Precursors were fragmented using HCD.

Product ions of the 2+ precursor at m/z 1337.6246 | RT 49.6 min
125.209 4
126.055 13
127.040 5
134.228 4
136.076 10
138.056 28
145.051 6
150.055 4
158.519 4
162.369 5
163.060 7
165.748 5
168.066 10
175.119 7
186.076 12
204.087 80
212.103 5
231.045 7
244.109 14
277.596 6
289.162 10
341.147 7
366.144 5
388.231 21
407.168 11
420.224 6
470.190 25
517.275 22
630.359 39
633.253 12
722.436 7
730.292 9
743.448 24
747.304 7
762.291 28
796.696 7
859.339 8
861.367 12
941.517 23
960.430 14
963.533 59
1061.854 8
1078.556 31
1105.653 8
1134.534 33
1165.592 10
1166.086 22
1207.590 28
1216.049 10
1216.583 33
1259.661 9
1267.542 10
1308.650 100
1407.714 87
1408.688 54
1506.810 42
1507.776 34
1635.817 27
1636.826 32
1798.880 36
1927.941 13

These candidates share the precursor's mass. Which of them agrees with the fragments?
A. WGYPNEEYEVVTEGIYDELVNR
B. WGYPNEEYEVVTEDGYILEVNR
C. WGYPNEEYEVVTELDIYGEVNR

B; WGYPNEEYEVVTEDGYILEVNR.

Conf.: confident, 99%
Assigned peaks:
136.076,immonium Y
175.119,y1
212.103,internal PN
244.109,b2
289.162,y2
341.147,internal PNE
388.231,y3
407.168,b3
470.190,internal PNEE
517.275,y4
630.359,y5
633.253,internal PNEEY
730.292,b6-NH3
743.448,y6
747.304,b6
762.291,internal PNEEYE
859.339,b7-NH3
963.533,y8
1078.556,y9
1134.534,y19 2+
1207.590,y10
1216.049,y20 2+
1267.542,b10
1308.650,y11
1407.714,y12
1635.817,y14
1636.826,y14 iso1
1798.880,y15
1927.941,y16